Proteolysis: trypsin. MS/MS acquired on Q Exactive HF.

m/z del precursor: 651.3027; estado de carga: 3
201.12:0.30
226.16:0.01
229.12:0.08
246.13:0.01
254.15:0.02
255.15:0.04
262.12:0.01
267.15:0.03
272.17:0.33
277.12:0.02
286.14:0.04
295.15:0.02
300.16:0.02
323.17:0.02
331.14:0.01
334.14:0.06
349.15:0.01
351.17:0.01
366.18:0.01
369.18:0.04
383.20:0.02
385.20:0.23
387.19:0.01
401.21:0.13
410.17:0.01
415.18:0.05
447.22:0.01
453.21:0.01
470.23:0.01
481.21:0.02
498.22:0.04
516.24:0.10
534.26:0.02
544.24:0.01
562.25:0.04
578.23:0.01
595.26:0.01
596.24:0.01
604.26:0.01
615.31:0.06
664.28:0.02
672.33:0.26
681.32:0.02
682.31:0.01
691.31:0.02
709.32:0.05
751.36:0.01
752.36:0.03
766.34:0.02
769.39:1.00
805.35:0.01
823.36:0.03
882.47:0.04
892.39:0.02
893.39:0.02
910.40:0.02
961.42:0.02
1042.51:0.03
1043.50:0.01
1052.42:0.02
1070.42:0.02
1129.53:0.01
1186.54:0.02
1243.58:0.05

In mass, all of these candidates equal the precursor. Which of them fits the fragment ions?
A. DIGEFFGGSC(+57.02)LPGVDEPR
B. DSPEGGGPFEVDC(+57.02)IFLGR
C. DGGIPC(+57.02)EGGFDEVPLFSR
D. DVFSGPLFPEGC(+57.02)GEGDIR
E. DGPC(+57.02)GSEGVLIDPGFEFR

Answer: A

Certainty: 0.99
Annotation: 201.12 [a2]; 229.12 [b2]; 254.15 [int(PGV)]; 255.15 [y2-17]; 262.12 [int(FGG)]; 267.15 [int(FF-28)]; 272.17 [y2]; 277.12 [int(EF)]; 286.14 [b3]; 295.15 [int(FF)]; 300.16 [int(IGE)]; 334.14 [int(GEF)]; 349.15 [int(FGGS)]; 369.18 [int(PGVD)]; 383.20 [y3-18]; 385.20 [y7^2]; 387.19 [a4]; 401.21 [y3]; 415.18 [b4]; 481.21 [int(GEFF)]; 498.22 [int(PGVDE)]; 516.24 [y4]; 534.26 [a5]; 544.24 [b5-18]; 562.25 [b5]; 615.31 [y5]; 672.33 [y6]; 681.32 [a6]; 691.31 [b6-18]; 709.32 [b6]; 752.36 [y7-17]; 766.34 [b7]; 769.39 [y7]; 805.35 [b8-18]; 823.36 [b8]; 882.47 [y8]; 892.39 [b9-18]; 893.39 [b9-18+i]; 910.40 [b9]; 1042.51 [y9]; 1052.42 [b10-18]; 1070.42 [b10]; 1129.53 [y10]; 1243.58 [y12]